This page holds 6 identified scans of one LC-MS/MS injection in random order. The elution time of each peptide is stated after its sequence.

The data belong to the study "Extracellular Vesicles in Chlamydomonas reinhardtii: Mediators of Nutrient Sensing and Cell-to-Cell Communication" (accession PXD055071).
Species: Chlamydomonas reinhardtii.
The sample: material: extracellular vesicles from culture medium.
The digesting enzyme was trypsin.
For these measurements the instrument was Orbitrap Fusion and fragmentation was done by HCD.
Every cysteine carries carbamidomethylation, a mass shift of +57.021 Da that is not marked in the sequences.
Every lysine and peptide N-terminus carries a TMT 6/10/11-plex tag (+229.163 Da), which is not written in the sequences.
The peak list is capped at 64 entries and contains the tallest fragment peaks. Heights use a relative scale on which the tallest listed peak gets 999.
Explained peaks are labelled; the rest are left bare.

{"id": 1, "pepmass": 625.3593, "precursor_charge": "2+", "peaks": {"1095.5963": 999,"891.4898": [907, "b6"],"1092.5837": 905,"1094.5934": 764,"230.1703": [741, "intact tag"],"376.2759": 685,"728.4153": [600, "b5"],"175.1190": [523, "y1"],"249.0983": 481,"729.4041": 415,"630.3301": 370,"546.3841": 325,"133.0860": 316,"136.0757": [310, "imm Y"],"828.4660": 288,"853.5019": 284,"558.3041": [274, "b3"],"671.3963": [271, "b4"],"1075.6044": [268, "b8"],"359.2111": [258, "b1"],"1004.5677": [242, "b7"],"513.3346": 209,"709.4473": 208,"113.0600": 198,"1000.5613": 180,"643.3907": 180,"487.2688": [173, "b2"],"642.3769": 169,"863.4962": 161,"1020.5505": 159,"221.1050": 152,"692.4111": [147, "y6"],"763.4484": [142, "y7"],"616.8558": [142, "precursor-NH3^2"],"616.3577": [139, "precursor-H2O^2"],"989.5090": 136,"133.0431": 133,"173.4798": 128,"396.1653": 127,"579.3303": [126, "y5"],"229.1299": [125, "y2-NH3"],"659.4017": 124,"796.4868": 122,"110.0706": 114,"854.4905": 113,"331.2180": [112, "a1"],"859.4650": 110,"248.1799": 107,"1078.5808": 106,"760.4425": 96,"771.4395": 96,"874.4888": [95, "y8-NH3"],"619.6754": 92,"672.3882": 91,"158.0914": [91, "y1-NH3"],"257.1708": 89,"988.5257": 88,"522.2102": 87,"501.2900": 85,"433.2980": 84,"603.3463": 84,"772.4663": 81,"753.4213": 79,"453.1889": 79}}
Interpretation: EQAIGYLAR
Confidence: firm, 99%
RT: 17.9 min

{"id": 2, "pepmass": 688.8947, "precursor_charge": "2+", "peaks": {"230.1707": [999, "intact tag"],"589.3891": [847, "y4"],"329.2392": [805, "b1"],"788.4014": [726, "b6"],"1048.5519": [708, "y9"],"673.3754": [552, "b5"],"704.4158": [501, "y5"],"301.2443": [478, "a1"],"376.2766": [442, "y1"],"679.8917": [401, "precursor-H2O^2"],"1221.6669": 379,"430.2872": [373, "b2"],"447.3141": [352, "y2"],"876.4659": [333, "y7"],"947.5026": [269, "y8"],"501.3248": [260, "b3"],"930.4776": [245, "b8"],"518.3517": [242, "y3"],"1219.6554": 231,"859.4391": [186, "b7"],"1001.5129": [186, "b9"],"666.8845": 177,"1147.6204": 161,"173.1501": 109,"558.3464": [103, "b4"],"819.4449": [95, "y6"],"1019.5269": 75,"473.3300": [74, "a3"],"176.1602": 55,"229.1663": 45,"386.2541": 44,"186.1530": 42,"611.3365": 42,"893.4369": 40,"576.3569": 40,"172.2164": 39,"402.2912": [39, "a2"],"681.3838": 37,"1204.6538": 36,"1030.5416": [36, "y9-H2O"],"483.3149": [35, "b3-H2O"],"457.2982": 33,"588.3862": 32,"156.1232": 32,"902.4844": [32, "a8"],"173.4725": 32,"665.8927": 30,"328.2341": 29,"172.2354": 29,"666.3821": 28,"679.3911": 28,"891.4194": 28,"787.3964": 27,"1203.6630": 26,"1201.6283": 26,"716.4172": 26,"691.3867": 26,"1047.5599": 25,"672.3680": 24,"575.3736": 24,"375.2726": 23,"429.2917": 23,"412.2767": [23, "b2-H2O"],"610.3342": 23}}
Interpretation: VTAGDDAAAK
Confidence: firm, 99%
RT: 10.6 min

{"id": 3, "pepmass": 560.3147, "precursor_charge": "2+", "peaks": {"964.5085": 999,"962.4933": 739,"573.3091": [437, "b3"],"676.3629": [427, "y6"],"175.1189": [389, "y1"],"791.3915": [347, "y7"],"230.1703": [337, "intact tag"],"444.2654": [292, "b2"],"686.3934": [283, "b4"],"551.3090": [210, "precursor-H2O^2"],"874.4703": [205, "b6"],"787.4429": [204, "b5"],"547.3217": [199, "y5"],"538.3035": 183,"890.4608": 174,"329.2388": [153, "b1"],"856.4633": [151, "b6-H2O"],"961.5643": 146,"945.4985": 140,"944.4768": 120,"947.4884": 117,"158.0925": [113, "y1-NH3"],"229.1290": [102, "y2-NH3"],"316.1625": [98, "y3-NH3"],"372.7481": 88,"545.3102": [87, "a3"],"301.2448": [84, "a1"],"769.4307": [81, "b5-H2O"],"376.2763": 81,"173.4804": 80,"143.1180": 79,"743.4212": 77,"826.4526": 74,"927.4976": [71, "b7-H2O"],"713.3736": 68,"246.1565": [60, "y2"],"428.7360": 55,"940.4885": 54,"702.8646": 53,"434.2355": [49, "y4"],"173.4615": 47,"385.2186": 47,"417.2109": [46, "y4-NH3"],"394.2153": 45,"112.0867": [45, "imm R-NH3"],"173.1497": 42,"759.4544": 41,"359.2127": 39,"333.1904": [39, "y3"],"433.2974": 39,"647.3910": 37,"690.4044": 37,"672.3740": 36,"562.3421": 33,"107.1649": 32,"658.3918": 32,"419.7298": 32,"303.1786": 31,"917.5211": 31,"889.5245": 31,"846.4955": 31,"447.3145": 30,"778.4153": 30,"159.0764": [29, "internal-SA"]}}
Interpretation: VDEITSAR
Confidence: firm, 99%
RT: 12.2 min

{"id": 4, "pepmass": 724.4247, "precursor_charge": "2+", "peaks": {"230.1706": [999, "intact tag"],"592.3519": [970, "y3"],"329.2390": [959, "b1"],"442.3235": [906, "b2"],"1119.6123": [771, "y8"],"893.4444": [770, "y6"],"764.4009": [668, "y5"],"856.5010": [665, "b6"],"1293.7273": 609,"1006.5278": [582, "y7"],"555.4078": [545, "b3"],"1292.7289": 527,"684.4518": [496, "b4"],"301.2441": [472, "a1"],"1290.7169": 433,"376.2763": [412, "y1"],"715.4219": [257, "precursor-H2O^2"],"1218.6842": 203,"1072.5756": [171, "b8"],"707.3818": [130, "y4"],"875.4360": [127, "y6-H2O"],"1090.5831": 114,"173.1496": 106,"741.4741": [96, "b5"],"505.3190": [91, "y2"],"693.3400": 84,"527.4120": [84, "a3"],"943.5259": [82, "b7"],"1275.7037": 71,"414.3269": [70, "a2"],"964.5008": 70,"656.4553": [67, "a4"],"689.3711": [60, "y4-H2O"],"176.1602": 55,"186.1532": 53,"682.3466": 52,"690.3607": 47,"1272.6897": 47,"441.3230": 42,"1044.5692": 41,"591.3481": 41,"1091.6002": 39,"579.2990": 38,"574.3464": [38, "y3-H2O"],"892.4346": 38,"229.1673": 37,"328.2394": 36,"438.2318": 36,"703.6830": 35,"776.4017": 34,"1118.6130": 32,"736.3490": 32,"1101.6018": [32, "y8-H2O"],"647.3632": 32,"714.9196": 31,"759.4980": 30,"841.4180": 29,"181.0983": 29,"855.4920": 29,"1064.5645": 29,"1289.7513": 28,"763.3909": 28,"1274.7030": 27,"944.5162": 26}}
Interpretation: VLIEGDSEK
Confidence: firm, 99%
RT: 18.4 min

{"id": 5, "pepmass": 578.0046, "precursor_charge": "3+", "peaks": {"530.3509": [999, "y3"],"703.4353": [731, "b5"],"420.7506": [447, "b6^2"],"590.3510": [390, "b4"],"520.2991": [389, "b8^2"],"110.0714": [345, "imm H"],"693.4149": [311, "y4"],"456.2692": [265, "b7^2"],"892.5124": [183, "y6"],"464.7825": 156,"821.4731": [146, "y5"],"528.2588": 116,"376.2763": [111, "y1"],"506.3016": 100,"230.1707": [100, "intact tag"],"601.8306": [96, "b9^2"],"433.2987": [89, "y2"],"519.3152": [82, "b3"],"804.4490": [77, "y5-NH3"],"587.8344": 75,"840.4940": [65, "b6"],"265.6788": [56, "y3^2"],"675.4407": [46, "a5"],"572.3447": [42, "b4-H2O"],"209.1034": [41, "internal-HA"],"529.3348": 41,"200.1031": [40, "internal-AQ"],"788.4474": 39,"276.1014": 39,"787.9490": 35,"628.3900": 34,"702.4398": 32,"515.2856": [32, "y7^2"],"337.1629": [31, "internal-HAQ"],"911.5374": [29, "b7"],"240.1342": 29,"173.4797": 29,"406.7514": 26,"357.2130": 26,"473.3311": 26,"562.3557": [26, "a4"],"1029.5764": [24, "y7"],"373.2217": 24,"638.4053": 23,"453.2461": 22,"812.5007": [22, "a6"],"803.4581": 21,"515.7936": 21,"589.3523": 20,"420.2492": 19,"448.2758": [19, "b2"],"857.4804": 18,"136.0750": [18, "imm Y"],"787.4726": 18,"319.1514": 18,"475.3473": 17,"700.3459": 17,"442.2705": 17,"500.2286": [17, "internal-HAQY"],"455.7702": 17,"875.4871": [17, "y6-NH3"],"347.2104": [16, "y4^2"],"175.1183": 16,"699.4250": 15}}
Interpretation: FAAAIHAQYPGK
Confidence: firm, 99%
RT: 21.4 min

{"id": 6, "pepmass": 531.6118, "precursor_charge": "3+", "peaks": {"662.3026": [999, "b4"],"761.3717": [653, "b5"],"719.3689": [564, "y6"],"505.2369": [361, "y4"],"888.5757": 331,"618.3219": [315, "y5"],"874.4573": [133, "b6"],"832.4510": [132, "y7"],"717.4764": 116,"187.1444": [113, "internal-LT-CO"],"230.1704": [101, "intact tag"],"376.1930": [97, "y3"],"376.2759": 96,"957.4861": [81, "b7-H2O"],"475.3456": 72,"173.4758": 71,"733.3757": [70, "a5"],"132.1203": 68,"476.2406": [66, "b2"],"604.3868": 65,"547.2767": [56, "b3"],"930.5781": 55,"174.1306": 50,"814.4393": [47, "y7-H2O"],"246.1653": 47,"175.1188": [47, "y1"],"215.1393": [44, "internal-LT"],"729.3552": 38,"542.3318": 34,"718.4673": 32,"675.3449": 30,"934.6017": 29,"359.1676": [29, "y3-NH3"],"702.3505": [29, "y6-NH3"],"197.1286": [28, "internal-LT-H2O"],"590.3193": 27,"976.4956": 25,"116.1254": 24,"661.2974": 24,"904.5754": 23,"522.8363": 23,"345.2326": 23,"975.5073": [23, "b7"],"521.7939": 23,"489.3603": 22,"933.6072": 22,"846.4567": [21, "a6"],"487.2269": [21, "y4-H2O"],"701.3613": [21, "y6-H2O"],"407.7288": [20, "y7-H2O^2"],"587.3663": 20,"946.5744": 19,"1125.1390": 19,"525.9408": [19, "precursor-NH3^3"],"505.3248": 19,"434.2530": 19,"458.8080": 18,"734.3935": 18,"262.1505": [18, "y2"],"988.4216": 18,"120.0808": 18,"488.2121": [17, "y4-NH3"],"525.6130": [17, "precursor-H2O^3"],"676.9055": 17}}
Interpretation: MDADVLTIENSR
Confidence: firm, 99%
RT: 23.4 min